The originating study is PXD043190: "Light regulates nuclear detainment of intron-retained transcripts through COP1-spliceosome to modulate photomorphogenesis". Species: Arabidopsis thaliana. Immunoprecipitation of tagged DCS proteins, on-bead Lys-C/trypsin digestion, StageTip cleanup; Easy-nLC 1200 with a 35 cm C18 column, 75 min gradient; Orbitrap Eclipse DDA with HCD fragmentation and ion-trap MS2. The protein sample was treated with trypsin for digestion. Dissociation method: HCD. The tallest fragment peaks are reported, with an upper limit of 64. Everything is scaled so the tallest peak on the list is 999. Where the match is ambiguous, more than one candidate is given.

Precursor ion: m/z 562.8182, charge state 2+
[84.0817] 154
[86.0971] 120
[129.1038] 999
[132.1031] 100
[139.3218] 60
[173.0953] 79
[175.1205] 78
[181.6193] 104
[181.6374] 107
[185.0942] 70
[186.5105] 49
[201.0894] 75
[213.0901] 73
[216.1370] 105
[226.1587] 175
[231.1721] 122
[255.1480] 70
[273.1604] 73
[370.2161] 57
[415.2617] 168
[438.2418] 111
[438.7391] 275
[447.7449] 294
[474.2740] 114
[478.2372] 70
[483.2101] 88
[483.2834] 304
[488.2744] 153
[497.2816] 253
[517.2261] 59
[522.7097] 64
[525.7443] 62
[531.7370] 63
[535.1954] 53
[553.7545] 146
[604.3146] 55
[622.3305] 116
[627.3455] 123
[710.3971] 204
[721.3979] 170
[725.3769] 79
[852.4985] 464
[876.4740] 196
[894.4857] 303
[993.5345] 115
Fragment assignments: 84.08 immonium K-NH3, 86.10 immonium L/I, 132.10 y1, 185.09 internal-PS, 213.09 internal-PD, 216.14 internal-SK, 226.16 internal-KP, 231.17 y2, 255.15 b3-H2O, 273.16 b3, 370.22 b4, 415.26 y4, 438.24 internal-PKPD, 438.74 b9-H2O++, 447.74 b9++, 488.27 b10-H2O++, 497.28 b10++, 622.33 internal-PKPDPS, 627.35 y6, 710.40 b7, 852.50 y8, 876.47 b9-H2O, 894.49 b9
Sequences that fit:
1. GSKPKPDPSVL [confident]
Chemical formula: C50H85N13O16
Calculated mass: 1123.6237 Da
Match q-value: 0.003
Measured neutral mass: 1123.622 Da
Residues whose order the peaks leave open: G1-K3, P6-D7, P8-S9